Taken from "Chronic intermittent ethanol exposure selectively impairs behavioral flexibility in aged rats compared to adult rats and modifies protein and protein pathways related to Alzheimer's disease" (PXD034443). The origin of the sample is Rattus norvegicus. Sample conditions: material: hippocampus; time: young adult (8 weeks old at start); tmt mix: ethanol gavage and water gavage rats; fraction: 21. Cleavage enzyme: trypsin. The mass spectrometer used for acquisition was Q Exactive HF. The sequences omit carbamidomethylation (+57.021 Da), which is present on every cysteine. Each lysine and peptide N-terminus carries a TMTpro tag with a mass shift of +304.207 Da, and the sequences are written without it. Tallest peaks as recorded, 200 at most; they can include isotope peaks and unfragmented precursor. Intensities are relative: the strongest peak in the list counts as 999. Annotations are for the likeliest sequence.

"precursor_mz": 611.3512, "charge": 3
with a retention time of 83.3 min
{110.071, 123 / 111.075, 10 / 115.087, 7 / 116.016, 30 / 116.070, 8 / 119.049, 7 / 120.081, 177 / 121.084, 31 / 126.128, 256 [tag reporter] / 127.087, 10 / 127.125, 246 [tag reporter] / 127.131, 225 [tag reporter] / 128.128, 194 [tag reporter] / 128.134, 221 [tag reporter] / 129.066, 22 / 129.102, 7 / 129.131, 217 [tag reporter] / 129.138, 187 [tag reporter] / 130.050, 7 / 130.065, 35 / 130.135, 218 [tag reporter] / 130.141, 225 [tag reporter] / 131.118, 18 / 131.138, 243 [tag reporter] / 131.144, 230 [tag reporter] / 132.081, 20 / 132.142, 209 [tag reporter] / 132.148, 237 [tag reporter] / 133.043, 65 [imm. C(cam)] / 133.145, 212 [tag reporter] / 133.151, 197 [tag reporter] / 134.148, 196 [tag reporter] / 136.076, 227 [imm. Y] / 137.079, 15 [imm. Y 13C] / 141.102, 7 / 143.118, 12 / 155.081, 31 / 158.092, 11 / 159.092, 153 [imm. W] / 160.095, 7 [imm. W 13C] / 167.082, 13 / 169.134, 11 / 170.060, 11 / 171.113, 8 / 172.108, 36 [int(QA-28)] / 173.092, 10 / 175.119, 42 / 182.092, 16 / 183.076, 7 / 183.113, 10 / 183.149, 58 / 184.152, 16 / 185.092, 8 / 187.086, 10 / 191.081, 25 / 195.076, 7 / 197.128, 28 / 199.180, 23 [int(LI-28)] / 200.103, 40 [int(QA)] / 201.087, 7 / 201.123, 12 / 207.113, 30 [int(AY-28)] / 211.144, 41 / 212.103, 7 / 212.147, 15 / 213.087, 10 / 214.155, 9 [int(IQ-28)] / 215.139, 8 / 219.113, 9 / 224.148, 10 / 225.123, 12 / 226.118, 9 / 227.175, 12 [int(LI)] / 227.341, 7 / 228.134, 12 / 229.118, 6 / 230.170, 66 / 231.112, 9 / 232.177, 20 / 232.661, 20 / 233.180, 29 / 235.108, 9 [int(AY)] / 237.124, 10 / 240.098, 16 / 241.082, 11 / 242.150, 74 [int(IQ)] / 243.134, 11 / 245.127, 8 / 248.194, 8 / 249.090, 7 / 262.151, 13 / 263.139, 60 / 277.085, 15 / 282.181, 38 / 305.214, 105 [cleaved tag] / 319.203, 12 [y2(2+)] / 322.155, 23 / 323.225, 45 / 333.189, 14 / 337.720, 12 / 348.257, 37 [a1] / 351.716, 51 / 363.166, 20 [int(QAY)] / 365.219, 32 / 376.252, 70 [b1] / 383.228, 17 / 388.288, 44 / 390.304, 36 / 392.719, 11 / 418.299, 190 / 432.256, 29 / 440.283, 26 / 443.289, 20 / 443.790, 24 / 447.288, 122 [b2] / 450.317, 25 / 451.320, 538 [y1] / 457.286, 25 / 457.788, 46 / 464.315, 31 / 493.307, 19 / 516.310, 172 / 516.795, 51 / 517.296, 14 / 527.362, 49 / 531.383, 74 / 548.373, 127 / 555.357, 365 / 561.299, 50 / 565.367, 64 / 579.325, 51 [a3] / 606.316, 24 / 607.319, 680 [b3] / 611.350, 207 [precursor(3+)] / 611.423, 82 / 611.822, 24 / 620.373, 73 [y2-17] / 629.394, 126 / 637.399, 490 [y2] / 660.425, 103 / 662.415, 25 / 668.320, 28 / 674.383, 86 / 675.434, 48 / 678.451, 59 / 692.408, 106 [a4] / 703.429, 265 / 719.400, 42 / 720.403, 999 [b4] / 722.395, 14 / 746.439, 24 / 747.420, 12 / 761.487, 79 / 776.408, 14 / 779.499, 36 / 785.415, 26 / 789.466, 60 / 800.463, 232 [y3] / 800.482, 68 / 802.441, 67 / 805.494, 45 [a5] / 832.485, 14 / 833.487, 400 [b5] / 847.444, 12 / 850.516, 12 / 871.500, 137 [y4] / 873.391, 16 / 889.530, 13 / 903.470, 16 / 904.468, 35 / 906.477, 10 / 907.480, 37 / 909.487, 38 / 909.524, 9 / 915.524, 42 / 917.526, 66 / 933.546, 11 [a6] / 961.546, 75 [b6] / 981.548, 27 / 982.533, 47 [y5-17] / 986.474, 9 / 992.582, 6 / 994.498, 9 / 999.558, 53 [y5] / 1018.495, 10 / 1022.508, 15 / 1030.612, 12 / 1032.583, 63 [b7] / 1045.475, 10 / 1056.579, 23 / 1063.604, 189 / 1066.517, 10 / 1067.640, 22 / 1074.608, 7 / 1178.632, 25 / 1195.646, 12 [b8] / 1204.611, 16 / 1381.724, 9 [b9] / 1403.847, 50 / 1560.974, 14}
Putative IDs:
1. AACLIQAYWK (confident, 99%)
Molecular formula: C73[13C]14H136N16[15N]4O20S
Monoisotopic mass: 1831.0312 Da
Matched intensity: 63%
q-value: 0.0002
Precursor neutral mass: 1831.032 Da
Order taken from the database: none